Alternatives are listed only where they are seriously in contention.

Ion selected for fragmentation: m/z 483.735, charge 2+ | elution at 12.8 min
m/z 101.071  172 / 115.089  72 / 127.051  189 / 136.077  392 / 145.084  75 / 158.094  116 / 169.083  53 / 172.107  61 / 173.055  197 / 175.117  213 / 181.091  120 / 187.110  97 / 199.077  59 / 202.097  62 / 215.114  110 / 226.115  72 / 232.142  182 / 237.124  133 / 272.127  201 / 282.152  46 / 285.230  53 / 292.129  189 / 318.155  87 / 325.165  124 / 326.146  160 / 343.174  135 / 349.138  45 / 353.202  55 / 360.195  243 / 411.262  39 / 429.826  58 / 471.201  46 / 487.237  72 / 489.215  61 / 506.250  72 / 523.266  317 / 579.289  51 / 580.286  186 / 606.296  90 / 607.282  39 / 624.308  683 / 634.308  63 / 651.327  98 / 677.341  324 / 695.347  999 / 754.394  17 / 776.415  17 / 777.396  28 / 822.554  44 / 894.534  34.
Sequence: GDVATYQGR
Match confidence: firm
Modified residues: none | Monoisotopic mass: 965.4567 Da | Share of listed intensity explained: 66% | Cleavages seen: 7 of 8 | Source protein: Phosphomethylpyrimidine synthase (thiC, Q8NQW7) | Position in protein: 70-78 | Observed mass: 965.455 Da | Residues whose order the peaks leave open: G1-D2
Explained peaks: 101.071 Q immonium | 136.077 Y immonium | 158.094 y1-NH3 | 173.055 b2 | 175.117 y1 | 215.114 y2-NH3 | 232.142 y2 | 272.127 b3 | 292.129 internal-YQ | 343.174 y3-NH3 | 360.195 y3 | 523.266 y4 | 606.296 y5-H2O | 607.282 b6 | 624.308 y5 | 677.341 y6-H2O | 695.347 y6 | 776.415 y7-H2O | 777.396 y7-NH3

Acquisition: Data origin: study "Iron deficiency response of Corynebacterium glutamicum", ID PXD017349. Sample from Corynebacterium glutamicum ATCC 13032. Experimental condition: strain: ATCC 13032; genotype: wild type; material: cells; medium: glucose minimal medium; time: late exponential phase; treatment: regular iron; dose: 36 µM iron. Protein cleavage by trypsin. Instrument of acquisition: TripleTOF 6600.